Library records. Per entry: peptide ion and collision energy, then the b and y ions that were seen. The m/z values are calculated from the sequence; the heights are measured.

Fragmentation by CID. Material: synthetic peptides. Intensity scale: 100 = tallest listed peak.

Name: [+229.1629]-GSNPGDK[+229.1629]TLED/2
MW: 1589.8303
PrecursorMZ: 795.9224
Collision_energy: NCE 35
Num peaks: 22
287.192 7 b1
374.224 6 b2
376.171 2 y3
417.742 1 y5++
488.267 28 b3
552.293 6 y8++
557.816 26 b7++
585.319 8 b4
608.340 22 b8++
609.314 3 y9++
642.341 8 b5
652.830 2 y10++
664.882 39 b9++
729.404 76 b10++
757.368 100 b6
834.477 87 y5
949.504 4 y6
1006.525 5 y7
1103.578 26 y8
1114.626 3 b7
1217.621 2 y9
1304.653 6 y10

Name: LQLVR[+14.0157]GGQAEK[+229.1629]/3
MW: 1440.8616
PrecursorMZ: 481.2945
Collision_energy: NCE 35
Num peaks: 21
188.642 2 y1++
242.150 21 b2
288.681 2 y3++
352.711 1 y4++
355.234 5 b3
369.735 2 b7++
376.276 11 y1
409.732 1 y6++
433.764 7 b8++
454.302 2 b4
469.283 1 b9++
494.790 7 y7++
505.318 11 y2
533.804 8 b10++
544.325 20 y8++
576.355 11 y3
600.867 100 y9++
624.419 1 b5
664.896 4 y10++
738.462 1 b7
866.521 2 b8

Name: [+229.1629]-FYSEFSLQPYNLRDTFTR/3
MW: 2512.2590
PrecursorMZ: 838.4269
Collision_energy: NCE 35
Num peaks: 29
377.239 9 b1
423.235 2 y3
511.773 4 y8++
524.283 44 y4
540.302 8 b2
627.334 8 b3
639.310 9 y5
641.831 6 y10++
705.860 2 y11++
756.377 29 b4
762.402 4 y12++
795.411 3 y6
805.918 15 y13++
879.452 27 y14++
903.445 11 b5
908.495 1 y7
937.986 7 b13++
943.973 2 y15++
987.489 22 y16++
990.477 19 b6
995.499 100 b14++
1022.538 1 y8
1046.023 2 b15++
1069.021 36 y17++
1103.561 7 b7
1119.557 6 b16++
1170.081 12 b17++
1231.620 15 b8
1282.654 3 y10

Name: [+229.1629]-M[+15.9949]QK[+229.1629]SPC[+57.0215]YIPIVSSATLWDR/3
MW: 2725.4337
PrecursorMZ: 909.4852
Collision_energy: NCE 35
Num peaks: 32
377.206 1 b1
475.281 1 b4++
476.225 1 y3
603.822 4 b6++
622.835 3 y11++
679.377 1 y12++
685.354 22 b7++
690.357 3 y5
741.896 55 b8++
761.394 3 y6
790.422 4 b9++
840.924 3 y14++
846.965 7 b10++
848.426 4 y7
862.522 1 b3
889.451 100 y15++
896.499 7 b11++
932.967 3 y16++
935.458 7 y8
940.015 1 b12++
949.554 3 b4
983.531 3 b13++
1019.049 4 b14++
1034.526 7 y9
1046.607 1 b5
1111.596 3 y17++
1147.611 3 y10
1175.625 3 y18++
1244.663 50 y11
1276.668 11 b18++
1357.747 4 y12
1482.785 4 b8

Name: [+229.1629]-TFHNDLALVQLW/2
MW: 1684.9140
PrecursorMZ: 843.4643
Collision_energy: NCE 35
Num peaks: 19
318.181 3 y2
446.240 5 y3
478.286 2 b2
479.253 2 b6++
514.772 19 b7++
545.308 2 y4
571.314 32 b8++
615.345 3 b3
620.848 37 b9++
658.392 2 y5
678.359 2 y11++
684.877 100 b10++
729.429 3 y6
741.419 78 b11++
957.540 5 y8
1028.536 9 b7
1141.620 13 b8
1240.689 22 b9
1368.747 2 b10

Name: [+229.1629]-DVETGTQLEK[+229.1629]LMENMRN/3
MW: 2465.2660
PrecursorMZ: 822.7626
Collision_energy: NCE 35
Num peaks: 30
345.197 35 b1
420.202 7 y3
444.266 14 b2
534.245 19 y4
573.308 42 b3
632.839 23 y8++
663.288 7 y5
674.356 26 b4
697.360 7 y9++
731.377 19 b5
753.902 14 y10++
780.438 86 b10++
794.328 30 y6
817.931 2 y11++
832.425 9 b6
836.980 42 b11++
896.966 12 y13++
902.500 40 b12++
907.412 16 y7
947.490 47 y14++
960.484 19 b7
967.021 100 b13++
1012.011 21 y15++
1024.043 58 b14++
1061.545 44 y16++
1073.568 7 b8
1089.563 19 b15++
1202.610 37 b9
1264.670 9 y8
1393.713 5 y9

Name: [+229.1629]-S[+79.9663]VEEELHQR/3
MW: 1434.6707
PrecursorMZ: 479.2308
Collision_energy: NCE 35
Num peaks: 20
175.119 6 y1
220.622 23 y3++
277.164 27 y4++
303.178 27 y2
341.685 8 y5++
397.169 28 b1
406.206 16 y6++
440.236 100 y3
470.728 3 y7++
496.237 2 b2
520.262 6 y8++
553.320 28 y4
567.258 17 b7++
625.280 23 b3
631.287 7 b8++
682.363 9 y5
754.322 17 b4
811.406 4 y6
883.365 28 b5
996.449 7 b6

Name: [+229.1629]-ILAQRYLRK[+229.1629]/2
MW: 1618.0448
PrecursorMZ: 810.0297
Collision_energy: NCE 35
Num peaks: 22
343.254 16 b1
376.276 98 y1
406.271 3 b5++
456.338 15 b2
482.816 9 y5++
487.803 2 b6++
527.375 13 b3
532.377 7 y2
544.345 22 b7++
546.846 2 y6++
582.364 5 y7++
622.395 100 b8++
638.906 11 y8++
645.461 7 y3
655.434 13 b4
964.625 3 y5
974.598 4 b6
1087.682 14 b7
1092.684 5 y6
1163.721 5 y7
1243.784 80 b8
1276.805 5 y8

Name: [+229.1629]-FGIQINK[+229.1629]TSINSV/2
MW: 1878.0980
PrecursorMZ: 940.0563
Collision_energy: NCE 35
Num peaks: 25
377.239 10 b1
434.260 13 b2
519.277 10 y5
546.317 1 y8++
547.344 18 b3
630.397 13 b7++
666.888 6 y10++
675.403 28 b4
680.921 28 b8++
724.437 66 b9++
751.941 4 y12++
780.979 51 b10++
788.487 20 b5
838.001 100 b11++
881.517 74 b12++
902.530 11 b6
977.583 9 y7
1091.626 25 y8
1204.710 15 y9
1259.788 6 b7
1332.768 16 y10
1360.835 2 b8
1445.853 5 y11
1447.867 2 b9
1502.874 12 y12

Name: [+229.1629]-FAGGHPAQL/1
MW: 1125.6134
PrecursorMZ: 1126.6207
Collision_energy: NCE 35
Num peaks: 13
377.239 4 b1
428.250 3 y4
448.276 5 b2
505.297 7 b3
562.319 16 b4
565.309 1 y5
622.331 1 y6
679.352 6 y7
699.378 100 b5
750.389 11 y8
796.430 4 b6
867.467 17 b7
995.526 45 b8

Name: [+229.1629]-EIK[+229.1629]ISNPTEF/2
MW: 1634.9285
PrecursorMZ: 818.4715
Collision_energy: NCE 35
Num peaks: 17
295.129 1 y2
359.213 7 b1
472.297 14 b2
493.229 11 y4
515.339 9 b5++
572.361 70 b6++
607.272 3 y5
620.887 10 b7++
671.411 37 b8++
694.304 1 y6
735.932 100 b9++
829.555 7 b3
942.639 10 b4
1029.671 9 b5
1143.714 35 b6
1164.646 6 y8
1277.730 6 y9